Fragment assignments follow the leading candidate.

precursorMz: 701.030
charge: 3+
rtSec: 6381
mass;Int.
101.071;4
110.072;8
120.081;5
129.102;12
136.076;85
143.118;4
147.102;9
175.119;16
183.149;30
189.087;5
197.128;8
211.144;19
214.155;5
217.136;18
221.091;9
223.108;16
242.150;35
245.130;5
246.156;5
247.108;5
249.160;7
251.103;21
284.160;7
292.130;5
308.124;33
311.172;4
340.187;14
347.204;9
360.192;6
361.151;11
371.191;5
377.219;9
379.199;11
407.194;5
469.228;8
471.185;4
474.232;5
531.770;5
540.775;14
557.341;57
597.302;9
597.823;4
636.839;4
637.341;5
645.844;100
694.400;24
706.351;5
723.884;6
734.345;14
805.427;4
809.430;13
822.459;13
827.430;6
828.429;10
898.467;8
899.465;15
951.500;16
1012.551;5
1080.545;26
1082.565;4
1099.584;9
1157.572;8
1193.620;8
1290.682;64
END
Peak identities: 101.071 is a2, 110.072 is imm. H, 136.076 is imm. Y, 175.119 is y1, 183.149 is PI-CO internal, 197.128 is VP internal, 211.144 is PI internal, 214.155 is a3, 221.091 is YG internal, 223.108 is YS-CO internal, 242.150 is b3, 246.156 is y2, 251.103 is YS internal, 308.124 is SYG internal, 340.187 is PIE internal, 347.204 is y3, 407.194 is SYGV internal, 469.228 is PIEE internal, 471.185 is YSYG internal, 474.232 is b5-H2O, 531.770 is y9-H2O++, 540.775 is y9++, 557.341 is y5, 636.839 is y11-H2O++, 637.341 is y11-H2O++ 13C, 645.844 is y11++, 694.400 is y6, 723.884 is y13++, 734.345 is PIEEQH internal, 805.427 is y14++, 822.459 is y7, 951.500 is y8, 1080.545 is y9, 1193.620 is y10, 1290.682 is y11
Call: AGLYSYGVPIEEQHPITAR 99%
Elemental formula: C95H145N25O29 | Share of listed intensity explained: 76% | Bond coverage: 13 of 18 | Order not fixed by the main ion series: A1-L3, Y4-S5, G7-V8, P15-I16

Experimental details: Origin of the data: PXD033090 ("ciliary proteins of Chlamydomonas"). Sample species: Chlamydomonas reinhardtii. Sample details: strain: 21gr (CC-1690, mt+); genotype: wild type; material: cilia. Proteins were subjected to digestion with trypsin. Instrument: Q Exactive HF, HCD.